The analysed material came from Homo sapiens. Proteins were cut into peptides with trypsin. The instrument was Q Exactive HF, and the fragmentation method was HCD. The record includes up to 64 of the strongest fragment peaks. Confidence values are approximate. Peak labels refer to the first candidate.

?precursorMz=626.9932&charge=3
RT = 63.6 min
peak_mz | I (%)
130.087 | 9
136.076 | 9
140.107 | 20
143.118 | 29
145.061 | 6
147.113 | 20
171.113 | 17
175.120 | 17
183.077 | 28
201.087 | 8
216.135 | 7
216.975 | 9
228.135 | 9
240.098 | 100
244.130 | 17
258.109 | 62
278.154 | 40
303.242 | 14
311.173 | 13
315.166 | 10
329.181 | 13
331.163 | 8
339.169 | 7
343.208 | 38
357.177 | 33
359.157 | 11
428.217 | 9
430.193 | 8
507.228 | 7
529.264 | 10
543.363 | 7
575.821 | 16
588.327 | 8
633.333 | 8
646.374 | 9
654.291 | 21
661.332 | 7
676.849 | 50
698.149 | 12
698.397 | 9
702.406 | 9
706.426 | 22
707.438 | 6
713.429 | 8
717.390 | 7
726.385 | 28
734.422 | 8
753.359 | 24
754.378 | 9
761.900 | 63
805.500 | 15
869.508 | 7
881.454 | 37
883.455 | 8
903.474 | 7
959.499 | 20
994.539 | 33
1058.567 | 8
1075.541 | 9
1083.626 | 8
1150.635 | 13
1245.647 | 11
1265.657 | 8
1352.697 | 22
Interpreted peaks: {"y1-NH3": 130.087, "int. VA-CO": 143.118, "int. SG": 145.061, "y1": 147.113, "int. VA": 171.113, "b2-H2O": 183.077, "b2": 201.087, "int. GVA": 228.135, "b3-H2O": 240.098, "int. SGV": 244.130, "b3": 258.109, "y2": 278.154, "int. SGVA": 315.166, "a4": 329.181, "b4-H2O": 339.169, "b4": 357.177, "int. VSDG": 359.157, "b5": 428.217, "y4": 507.228, "y10 2+": 575.821, "y11 2+": 633.333, "y5": 654.291, "y12 2+": 676.849, "y13 2+": 726.385, "y6": 753.359, "y14 2+": 761.900, "y7": 881.454, "y17 2+": 883.455, "y8": 994.539, "y10": 1150.635, "y11": 1265.657, "y12": 1352.697}
Possible peptides: {"(ac)-ASGVAVSDGVIKVFNDMK": "99%"}
Modifications: acetylation on the N-terminus | Elemental formula: C82H135N21O27S | Calculated mass: 1877.9557 Da | Precursor error: +1.1 ppm | Bond coverage: 15 of 17 | Protein: Cofilin-1 (CFL1, P23528) | Residues: 2-19 | Taxon: Homo sapiens | Measured neutral mass: 1877.958 Da